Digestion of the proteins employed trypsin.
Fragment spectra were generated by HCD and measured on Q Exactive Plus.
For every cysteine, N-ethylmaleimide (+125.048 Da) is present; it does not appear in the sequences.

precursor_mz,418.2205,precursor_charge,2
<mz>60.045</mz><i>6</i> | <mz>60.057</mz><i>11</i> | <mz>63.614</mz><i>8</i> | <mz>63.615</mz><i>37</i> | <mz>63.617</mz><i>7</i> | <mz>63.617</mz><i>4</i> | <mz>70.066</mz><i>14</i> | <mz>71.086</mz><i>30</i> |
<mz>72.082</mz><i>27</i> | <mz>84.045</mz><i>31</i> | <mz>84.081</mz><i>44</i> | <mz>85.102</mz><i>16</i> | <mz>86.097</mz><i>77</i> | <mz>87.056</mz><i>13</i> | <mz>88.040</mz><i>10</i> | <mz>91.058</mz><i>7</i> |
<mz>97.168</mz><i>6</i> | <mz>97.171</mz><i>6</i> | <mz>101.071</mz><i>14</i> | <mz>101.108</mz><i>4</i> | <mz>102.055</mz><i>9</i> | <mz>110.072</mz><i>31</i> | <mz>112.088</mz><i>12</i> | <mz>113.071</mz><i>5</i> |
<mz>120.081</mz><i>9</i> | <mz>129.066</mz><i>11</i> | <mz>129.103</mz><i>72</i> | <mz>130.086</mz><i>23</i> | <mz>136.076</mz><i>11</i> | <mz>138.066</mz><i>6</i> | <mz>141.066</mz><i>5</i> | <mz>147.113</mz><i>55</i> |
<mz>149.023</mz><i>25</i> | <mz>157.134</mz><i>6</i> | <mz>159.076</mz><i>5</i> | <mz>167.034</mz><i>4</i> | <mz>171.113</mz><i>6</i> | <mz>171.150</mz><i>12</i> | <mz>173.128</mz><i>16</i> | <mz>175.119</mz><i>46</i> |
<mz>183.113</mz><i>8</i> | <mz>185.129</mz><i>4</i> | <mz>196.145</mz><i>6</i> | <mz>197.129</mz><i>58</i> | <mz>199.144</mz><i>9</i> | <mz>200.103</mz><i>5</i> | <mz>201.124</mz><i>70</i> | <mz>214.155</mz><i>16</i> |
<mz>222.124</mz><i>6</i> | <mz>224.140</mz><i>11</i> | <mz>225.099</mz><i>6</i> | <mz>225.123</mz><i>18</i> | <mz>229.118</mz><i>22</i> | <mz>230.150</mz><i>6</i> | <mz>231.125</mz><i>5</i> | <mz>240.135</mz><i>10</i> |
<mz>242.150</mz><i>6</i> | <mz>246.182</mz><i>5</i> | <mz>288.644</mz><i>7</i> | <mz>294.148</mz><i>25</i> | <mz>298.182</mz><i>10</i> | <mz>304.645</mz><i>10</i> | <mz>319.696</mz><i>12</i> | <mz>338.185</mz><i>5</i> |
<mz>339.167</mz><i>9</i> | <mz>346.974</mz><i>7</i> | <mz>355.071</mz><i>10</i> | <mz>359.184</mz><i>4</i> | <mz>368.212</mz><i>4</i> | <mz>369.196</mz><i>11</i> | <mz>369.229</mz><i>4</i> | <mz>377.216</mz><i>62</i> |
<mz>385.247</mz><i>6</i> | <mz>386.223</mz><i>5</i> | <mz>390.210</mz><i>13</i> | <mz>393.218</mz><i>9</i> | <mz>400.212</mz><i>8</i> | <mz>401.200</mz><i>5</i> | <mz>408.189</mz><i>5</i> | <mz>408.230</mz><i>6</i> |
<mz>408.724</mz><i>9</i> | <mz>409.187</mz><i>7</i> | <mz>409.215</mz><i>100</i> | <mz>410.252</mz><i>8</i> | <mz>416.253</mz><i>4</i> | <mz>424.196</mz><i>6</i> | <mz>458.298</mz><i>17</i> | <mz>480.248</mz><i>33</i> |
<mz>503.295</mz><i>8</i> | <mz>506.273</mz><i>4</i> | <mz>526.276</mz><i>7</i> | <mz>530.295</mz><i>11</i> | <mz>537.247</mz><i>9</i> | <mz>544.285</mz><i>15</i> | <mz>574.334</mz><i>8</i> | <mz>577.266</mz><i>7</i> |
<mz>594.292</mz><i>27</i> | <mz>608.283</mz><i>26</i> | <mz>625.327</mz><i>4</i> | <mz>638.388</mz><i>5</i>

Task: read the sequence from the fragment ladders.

Charge 2+ and m/z 418.2205 put the neutral mass of the precursor at 834.426 Da.

For the y series, read from the C-terminus and start from water plus a proton (19.018):
y1 147.113: +128.095 = K
y2 294.148: +147.035 = M(+15.99)
y3 393.218: +99.070 = V
y4 480.248: +87.030 = S
y5 594.292: +114.044 = N
MH+ exceeds the last y ion by 241.14, corresponding to possibly L/I + Q

So far the sequence reads <241.14>NSVM[Oxidation]K, with masses in place of the unread parts.

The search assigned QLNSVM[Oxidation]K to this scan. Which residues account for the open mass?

Gap 241.14 -> QL (241.143)
Whole peptide: calculated 834.427 Da, measured 834.426.

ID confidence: 99%
What each peak is: 60.045 [imm S] | 72.082 [imm V] | 84.045 [imm Q-NH3] | 84.081 [imm K-NH3] | 86.097 [imm L/I] | 87.056 [imm N] | 101.071 [a1] | 101.108 [imm K] | 129.103 [y1-H2O] | 130.086 [y1-NH3] | 147.113 [y1] | 214.155 [a2] | 224.140 [b2-H2O] | 225.123 [b2-NH3] | 230.150 [y2-CH4SO] | 242.150 [b2] | 288.644 [y5-H2O²⁺] | 294.148 [y2] | 338.185 [b3-H2O] | 339.167 [b3-NH3] | 386.223 [prec-CH4SO²⁺] | 393.218 [y3] | 409.215 [prec-H2O²⁺] | 416.253 [y4-CH4SO] | 480.248 [y4] | 530.295 [y5-CH4SO] | 577.266 [y5-NH3] | 594.292 [y5] | 625.327 [b6-CH4SO]